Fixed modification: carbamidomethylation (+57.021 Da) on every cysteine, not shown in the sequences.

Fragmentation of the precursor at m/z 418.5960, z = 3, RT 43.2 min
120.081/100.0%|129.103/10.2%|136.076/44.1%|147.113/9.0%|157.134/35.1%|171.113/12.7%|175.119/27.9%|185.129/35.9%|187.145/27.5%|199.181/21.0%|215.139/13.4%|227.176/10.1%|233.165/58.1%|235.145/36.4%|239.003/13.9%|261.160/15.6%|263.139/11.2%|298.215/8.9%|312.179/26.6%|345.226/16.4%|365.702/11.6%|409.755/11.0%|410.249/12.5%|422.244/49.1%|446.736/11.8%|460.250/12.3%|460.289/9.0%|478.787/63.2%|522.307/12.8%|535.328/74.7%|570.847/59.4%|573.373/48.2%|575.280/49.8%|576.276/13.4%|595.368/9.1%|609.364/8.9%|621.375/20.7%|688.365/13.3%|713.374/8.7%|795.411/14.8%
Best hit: IAIIIGSTRPGR
Estimated confidence: 99%
Lower-ranked matches: none
Modifications: none
Molecular formula: C55H100N18O15
Mass error: +3.7 ppm
Cleavages seen: 6 of 11
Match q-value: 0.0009
Protein: NAD(P)H-dependent oxidoreductase (KB449_28545, A0ABT6TQ89)
Location: 4-15
Precursor neutral mass: 1252.766 Da
Peak annotations:
a2	157.13
y1	175.12
b2	185.13
b3	298.22
y7^2	365.70
y8^2	422.24
y9^2	478.79
y10^2	535.33
y11^2	570.85
y7-NH3	713.37

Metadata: Taxonomy: Cohnella sp. A xanthan-degrading Cohnella sp. isolate from spoiled food thickener was grown on LB, glucose mineral medium or xanthan mineral medium. Culture supernatant secretomes (three biological replicates per medium) were compared by label-free proteomics to find xanthan-induced enzymes, leading to the xanthanase CspXan9 and its novel CBM66 xanthan-binding module. The sample: strain: 56 VKM B-36720; genome: JAZDQE000000000; material: culture supernatant (secretome); extract: in-gel tryptic digest. Proteins were proteolysed with trypsin. The instrument in this experiment was Q Exactive HF; ions were fragmented by HCD.